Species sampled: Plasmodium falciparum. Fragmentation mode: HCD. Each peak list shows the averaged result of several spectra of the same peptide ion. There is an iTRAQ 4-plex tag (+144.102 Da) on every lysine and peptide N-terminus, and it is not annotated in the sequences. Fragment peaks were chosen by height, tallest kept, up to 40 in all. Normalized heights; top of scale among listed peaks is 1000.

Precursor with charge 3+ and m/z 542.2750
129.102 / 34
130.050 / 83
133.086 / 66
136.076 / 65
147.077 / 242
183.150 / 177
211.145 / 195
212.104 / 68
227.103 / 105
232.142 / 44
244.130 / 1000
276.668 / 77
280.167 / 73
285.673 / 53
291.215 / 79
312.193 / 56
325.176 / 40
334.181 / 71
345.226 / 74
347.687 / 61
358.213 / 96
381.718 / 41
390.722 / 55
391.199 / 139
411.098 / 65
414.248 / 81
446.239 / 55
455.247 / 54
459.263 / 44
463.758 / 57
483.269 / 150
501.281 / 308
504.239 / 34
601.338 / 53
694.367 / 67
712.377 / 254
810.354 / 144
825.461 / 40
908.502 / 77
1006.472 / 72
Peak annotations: 147.077 y1; 244.130 y2; 391.199 y3; 601.338 y5; 232.142 b1; 345.226 b2; 810.354 b6; 130.050 y1-NH3; 227.103 y2-NH3; 414.248 b3-H2O; 501.281 b4-H3PO4; 712.377 b6-H3PO4; 825.461 b7-H3PO4; 1006.472 b8-H2O; 183.150 internal PI-CO; 211.145 internal PI; 212.104 internal PN; 312.193 internal ITP; 358.213 internal PIF; 459.263 internal TPIF
Match: SLSS[Phospho]PNITPIFPQ - 65% or SLS[Phospho]SPNITPIFPQ - 35%
Same sequence; the site is what is uncertain.